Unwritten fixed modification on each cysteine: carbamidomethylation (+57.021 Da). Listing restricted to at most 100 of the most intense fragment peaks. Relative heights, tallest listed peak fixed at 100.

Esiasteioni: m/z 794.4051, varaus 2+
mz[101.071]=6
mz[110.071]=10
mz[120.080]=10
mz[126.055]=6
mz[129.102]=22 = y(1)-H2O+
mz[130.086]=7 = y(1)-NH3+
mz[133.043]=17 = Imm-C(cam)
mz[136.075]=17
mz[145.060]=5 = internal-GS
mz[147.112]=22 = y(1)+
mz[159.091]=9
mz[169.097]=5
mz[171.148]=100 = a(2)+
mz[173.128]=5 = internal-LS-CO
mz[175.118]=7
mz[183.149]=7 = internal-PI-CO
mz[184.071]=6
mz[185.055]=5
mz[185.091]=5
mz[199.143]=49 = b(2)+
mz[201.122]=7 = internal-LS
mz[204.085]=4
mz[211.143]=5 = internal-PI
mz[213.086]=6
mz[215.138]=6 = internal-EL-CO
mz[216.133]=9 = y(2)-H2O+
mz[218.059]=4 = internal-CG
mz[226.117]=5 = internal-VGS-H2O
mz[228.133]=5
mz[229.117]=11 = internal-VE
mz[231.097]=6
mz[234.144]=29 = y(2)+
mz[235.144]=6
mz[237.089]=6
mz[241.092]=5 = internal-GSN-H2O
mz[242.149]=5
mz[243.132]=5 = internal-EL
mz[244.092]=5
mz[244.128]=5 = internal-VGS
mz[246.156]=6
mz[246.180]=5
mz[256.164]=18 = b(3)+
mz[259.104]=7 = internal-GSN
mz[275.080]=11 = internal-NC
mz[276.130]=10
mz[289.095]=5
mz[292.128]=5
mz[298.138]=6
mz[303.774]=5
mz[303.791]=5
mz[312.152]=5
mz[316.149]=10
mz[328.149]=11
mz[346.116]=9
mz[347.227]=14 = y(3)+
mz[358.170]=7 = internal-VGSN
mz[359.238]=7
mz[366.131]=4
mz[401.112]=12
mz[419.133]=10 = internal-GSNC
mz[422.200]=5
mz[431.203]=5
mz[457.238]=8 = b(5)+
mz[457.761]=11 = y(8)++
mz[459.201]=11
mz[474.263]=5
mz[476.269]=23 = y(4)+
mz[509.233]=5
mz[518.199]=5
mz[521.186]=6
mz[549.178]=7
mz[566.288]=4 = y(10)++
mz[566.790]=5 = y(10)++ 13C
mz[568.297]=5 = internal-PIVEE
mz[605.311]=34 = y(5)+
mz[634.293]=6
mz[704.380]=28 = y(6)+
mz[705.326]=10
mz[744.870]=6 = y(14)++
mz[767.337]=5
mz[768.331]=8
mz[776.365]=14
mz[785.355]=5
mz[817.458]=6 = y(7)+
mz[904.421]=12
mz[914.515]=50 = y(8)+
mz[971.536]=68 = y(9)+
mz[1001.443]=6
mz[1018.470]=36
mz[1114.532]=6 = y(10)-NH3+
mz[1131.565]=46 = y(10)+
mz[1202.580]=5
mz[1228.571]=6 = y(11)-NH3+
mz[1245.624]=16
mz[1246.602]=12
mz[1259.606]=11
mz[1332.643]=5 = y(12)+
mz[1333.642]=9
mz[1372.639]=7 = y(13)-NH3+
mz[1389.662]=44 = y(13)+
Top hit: VVGSNCGPIVEELSK [99%]
Modified residues: only the fixed ones; Chemical formula: C67H114N18O24S; Monoisotopic mass: 1586.7974 Da; Share of listed intensity explained: 63%; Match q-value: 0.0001; Source protein: Electron transfer flavoprotein subunit alpha (LOC116297087, A0A6P8HXJ6); Location: 63-77; Measured neutral mass: 1586.796 Da; Specificity: one end was not made by the enzyme; Order taken from the database: S4-N5

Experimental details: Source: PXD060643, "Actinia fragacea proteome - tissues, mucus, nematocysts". Species sampled: Actinia fragacea. Sample details: extract: SDT buffer protein extract, trypsin digest. The digest was prepared with trypsin. Spectra were recorded on Q Exactive HF using HCD fragmentation.